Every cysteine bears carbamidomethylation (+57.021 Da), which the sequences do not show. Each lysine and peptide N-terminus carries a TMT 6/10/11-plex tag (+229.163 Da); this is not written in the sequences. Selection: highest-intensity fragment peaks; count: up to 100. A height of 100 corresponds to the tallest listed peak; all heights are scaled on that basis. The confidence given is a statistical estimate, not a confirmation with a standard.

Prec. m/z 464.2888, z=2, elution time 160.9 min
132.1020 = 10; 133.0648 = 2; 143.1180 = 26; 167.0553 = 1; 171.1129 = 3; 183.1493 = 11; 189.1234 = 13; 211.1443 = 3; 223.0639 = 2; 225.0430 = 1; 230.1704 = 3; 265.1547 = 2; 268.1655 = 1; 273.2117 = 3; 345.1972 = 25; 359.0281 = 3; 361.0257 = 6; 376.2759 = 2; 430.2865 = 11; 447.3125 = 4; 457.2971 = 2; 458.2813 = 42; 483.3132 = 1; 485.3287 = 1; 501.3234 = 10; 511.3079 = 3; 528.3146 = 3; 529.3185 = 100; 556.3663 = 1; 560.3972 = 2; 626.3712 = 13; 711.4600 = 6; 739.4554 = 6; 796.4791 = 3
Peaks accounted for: 132.1020 = y1+ +I; 189.1234 = y2+ +G; 345.1972 = b1+ +D; 458.2813 = b2+ +L; 529.3185 = b3+ +A; 626.3712 = b4+ +P; 739.4554 = b5+ +I; 796.4791 = b6+ +G; 171.1129 = y2-H2O+; 511.3079 = b3-H2O+; 430.2865 = a2+; 501.3234 = a3+; 711.4600 = a5+; 183.1493 = internal PI-CO; 211.1443 = internal PI; 268.1655 = internal PIG; 230.1704 = cleaved tag
What it could be:
#1 DLAPIGI 50%
#2 DLAPIGL 50%
The I/L forms fit the peaks equally well.
Neutral mass: 926.563 Da

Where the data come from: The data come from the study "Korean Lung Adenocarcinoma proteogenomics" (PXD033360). Origin (species): Homo sapiens. Sample details: material: lung tissue; clinical group: never-smoker lung adenocarcinoma without EGFR or ALK alteration; extract: tryptic peptides, high-pH reversed-phase fraction, global proteome; fraction: 10. Proteins were digested with trypsin. Fragmentation: HCD; instrument: Q Exactive.